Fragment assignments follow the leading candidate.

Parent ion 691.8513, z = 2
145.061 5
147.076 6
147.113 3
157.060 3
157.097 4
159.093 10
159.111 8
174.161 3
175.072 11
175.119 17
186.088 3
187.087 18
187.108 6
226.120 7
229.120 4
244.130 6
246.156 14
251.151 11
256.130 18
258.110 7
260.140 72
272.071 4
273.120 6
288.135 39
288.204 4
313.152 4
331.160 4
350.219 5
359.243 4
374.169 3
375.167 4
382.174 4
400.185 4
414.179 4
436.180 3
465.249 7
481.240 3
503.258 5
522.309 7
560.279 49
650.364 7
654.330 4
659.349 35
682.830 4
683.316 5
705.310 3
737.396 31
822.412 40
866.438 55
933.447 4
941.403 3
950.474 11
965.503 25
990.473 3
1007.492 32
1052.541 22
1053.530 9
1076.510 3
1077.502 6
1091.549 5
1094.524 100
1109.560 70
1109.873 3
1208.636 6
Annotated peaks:
175.12,y1 +R
288.20,y2 +I
359.24,y3 +A
522.31,y4 +Y
650.36,y5 +Q
737.40,y6 +S
866.44,y7 +E
965.50,y8 +V
1052.54,y9 +S
1109.56,y10 +G
1208.64,y11 +V
175.07,b2 +SS
331.16,b4 +VG
1091.55,y10-H2O
157.06,b2-H2O
256.13,b3-H2O
313.15,b4-H2O
400.19,b5-H2O
147.08,a2
226.12,int SVG-H2O
244.13,int SVG
Leading candidate: SSVGSVESQYAIR
How sure: confident, 99%
Theoretical neutral mass: 1381.6838 Da
Precursor mass error: +3.1 ppm
Share of listed intensity explained: 36%
Termini: one end was not made by the enzyme
Order not shown by the fragments: none

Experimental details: Conditions of this sample: organism: Plasmodium falciparum; strain: NF54; extract: streptavidin pull-down of biotinylated proteins; method: nanoLC-MS/MS Orbitrap Exploris 480 DDA positive mode. Digest: trypsin. Ion dissociation was performed by HCD.